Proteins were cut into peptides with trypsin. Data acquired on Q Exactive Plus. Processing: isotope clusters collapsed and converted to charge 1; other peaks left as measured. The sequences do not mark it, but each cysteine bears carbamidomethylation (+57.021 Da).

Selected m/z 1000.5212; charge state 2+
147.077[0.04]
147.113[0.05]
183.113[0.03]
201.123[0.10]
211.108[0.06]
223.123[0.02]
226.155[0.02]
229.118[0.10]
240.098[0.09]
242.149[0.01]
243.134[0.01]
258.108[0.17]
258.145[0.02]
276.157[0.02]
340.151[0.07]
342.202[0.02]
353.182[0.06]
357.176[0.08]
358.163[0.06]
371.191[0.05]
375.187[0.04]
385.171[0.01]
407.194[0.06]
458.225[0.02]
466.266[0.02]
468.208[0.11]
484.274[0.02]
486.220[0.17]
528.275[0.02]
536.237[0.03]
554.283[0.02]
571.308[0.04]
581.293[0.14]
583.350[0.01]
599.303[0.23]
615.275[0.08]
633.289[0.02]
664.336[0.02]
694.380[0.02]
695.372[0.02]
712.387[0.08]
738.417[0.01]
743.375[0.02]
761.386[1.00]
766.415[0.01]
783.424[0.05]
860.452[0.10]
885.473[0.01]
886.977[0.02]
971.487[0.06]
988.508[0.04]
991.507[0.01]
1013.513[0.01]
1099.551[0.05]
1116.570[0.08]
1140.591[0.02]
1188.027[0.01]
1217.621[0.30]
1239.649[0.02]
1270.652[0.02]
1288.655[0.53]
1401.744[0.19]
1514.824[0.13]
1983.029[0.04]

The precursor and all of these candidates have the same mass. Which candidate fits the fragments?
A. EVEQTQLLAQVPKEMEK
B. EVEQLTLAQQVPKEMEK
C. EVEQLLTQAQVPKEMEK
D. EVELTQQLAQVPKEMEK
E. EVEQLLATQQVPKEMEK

EVEQLLATQQVPKEMEK, option E. The b and y ions that match come to 14 for A, 17 for B, 18 for C, 12 for D and 21 for E.

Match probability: 99%
Ion assignments:
147.11	y1
201.12	a2
211.11	b2-H2O
226.16	int(PK)
229.12	b2
240.10	int(EQ-H2O)
242.15	int(QL)
258.11	int(EQ)
258.15	y2-H2O
276.16	y2
340.15	b3-H2O
353.18	int(EQL-H2O)
357.18	int(VEQ)
358.16	b3
371.19	int(EQL)
407.19	y3
458.23	a4
468.21	b4-H2O
484.27	int(EQLL)
486.22	b4
536.24	y4
571.31	a5
581.29	b5-H2O
599.30	b5
664.34	y5
694.38	b6-H2O
712.39	b6
743.38	y6-H2O
761.39	y6
783.42	b7
860.45	y7
971.49	y8-NH3
988.51	y8
991.51	parent-H2O^2+
1099.55	y9-NH3
1116.57	y9
1140.59	b10
1217.62	y10
1239.65	b11
1270.65	y11-H2O
1288.66	y11
1401.74	y12
1514.82	y13